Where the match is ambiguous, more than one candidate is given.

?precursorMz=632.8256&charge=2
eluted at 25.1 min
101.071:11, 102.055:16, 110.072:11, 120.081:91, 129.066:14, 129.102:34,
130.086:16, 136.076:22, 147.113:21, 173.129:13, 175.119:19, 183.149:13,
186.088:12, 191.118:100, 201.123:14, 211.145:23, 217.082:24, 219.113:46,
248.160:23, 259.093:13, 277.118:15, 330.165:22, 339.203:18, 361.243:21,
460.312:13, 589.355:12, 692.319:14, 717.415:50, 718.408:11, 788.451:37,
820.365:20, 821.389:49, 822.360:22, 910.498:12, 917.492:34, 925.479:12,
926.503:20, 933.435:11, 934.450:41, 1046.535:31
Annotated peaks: y_1+ = 147.11 | y_2+ = 248.16 | y_3+ = 361.24 | y_4+ = 460.31 | y_5+ = 589.36 | y_7+ = 717.42 | y_8+ = 788.45 | y_9+ = 917.49 | y_10+ = 1046.54 | b_2+ = 219.11 | y_1-H2O+ = 129.10 | y_1-NH3+ = 130.09 | a_2+ = 191.12 | internal-AG-CO = 101.07 | internal-AG = 129.07 | internal-EE = 259.09 | internal-FE = 277.12 | immonium E = 102.06 | immonium F = 120.08
Potential peptides: {"AFEEAGAEVITK": 0.99}
Modified residues: none
Calculated mass: 1263.6347 Da
Error: +1.6 ppm
Intensity explained: 60%
Protein match: Phosphoribosylformylglycinamidine synthase (ANACAC_00434, B0MA60)
Protein positions: 1005-1016
Taxon: Anaerostipes caccae
Order not shown by the fragments: A1-F2, G6-A7

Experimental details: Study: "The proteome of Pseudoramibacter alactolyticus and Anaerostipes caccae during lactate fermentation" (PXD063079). Species in the dataset: Anaerostipes caccae and Pseudoramibacter alactolyticus. Protease: trypsin. Fragmentation was carried out by HCD, with Q Exactive as the instrument.